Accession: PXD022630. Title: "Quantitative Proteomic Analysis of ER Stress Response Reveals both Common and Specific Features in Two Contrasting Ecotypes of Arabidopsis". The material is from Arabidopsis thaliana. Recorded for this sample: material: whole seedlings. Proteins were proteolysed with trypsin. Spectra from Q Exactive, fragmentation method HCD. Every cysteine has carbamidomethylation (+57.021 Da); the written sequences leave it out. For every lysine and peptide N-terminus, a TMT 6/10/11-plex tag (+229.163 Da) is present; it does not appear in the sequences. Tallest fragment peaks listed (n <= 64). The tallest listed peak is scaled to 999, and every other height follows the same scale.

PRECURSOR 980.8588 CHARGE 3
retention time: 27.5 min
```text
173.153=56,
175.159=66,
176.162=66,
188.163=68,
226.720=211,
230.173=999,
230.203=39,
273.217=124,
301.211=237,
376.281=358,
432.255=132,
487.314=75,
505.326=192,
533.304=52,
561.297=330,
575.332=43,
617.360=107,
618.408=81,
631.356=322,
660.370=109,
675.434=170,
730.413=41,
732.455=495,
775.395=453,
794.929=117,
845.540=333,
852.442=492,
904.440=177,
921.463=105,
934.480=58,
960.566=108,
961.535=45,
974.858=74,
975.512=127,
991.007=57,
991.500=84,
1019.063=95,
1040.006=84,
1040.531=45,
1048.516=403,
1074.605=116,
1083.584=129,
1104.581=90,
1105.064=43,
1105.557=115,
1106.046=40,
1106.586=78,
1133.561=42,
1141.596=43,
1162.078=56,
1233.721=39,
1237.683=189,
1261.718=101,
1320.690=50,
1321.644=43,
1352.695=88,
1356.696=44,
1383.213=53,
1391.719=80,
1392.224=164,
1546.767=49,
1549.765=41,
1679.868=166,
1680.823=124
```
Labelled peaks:
y1 +K: 376.281
y2 +E: 505.326
y3 +L: 618.408
y4 +G: 675.434
y5 +G: 732.455
y6 +I: 845.540
y7 +D: 960.566
y8 +N: 1074.605
y9 +Y: 1237.683
y10 +D: 1352.695
y13 +PTE: 1679.868
y14++ +K: 1019.063
y15++ +E: 1083.584
y19++: 1320.690
b1 +A: 301.211
b2 +M: 432.255
b3 +E: 561.297
b4 +V: 660.370
b5 +D: 775.395
b6 +E: 904.440
b7 +K: 1261.718
b7++: 631.356
b9++ +PT: 730.413
b10++ +E: 794.929
b11++ +D: 852.442
b13++ +YN: 991.007
b14++ +D: 1048.516
b15++ +I: 1105.064
b16++ +G: 1133.561
b17++ +G: 1162.078
y2-H2O: 487.314
b14-NH3++: 1040.006
a1: 273.217
a3: 533.304
a7: 1233.721
precursor-H2O+++: 974.858
tag ion: 230.173
b13++ 13C: 991.500
Best candidate: AMEVDEKPTEDYNDIGGLEK
Chance of being right: 0.99
Elemental formula: C119[13C]12H209N26[15N]3O44S; Monoisotopic mass: 2939.5043 Da; Matched intensity: 78%; Cleavages seen: 18 of 19; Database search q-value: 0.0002; Neutral mass: 2939.555 Da; Order taken from the database: P8-T9